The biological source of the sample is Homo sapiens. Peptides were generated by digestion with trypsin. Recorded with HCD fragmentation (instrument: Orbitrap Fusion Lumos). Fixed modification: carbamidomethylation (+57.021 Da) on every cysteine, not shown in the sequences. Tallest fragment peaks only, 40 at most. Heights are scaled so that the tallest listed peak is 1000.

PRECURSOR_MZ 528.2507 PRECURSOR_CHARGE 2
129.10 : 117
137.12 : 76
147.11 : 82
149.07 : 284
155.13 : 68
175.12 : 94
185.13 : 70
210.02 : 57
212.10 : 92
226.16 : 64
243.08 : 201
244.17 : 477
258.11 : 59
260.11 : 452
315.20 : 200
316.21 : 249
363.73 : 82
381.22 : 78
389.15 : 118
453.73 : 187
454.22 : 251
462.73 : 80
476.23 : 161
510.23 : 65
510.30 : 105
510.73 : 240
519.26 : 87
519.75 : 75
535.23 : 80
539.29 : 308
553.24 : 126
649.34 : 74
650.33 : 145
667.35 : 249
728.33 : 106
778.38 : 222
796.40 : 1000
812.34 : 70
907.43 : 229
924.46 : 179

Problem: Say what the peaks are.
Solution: y1+ 147.11 | y2+ 244.17 | y3+ 381.22 | y5+ 539.29 | y6+ 667.35 | y7+ 796.40 | y8+ 924.46 | y8++ 462.73 | b2+ 260.11 | b3+ 389.15 | b7+ 812.34 | y1-H2O+ 129.10 | y2-H2O+ 226.16 | y6-H2O+ 649.34 | y6-NH3+ 650.33 | y7-H2O+ 778.38 | y8-NH3+ 907.43 | y8-H2O++ 453.73 | y8-NH3++ 454.22 | b2-NH3+ 243.08 | internal-QE 258.11

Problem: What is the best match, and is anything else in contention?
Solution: MQEQGTHPK
Chance of being right: 99%

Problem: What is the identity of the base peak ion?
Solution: The m/z 796.40 peak is y7+, meaning the last 7 residues (EQGTHPK), charge 1+.